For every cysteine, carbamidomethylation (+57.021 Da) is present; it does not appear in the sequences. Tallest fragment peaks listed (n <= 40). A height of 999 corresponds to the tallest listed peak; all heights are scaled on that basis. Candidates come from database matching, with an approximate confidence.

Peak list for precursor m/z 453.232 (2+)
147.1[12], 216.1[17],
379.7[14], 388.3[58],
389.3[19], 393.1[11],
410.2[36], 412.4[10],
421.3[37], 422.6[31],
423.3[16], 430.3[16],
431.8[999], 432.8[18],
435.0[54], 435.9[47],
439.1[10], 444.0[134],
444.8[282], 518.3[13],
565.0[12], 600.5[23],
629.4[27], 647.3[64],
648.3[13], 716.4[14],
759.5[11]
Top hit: [Carbamyl]-SKEELEK (prob. 80%); SK[Carbamyl]EELEK (prob. 10%)
These differ only in where the modification sits.
Fragment ions, assuming the first: 444.0 [precursor-H2O++], 647.3 [y5], 629.4 [y5-H2O], 648.3 [y5 isotope], 147.1 [y1]

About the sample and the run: The sample derives from Bacillus subtilis subsp. subtilis str. 168. The digest was prepared with trypsin. Fragmentation technique: CID. MS2 resolution: low (0.5 m/z tolerance).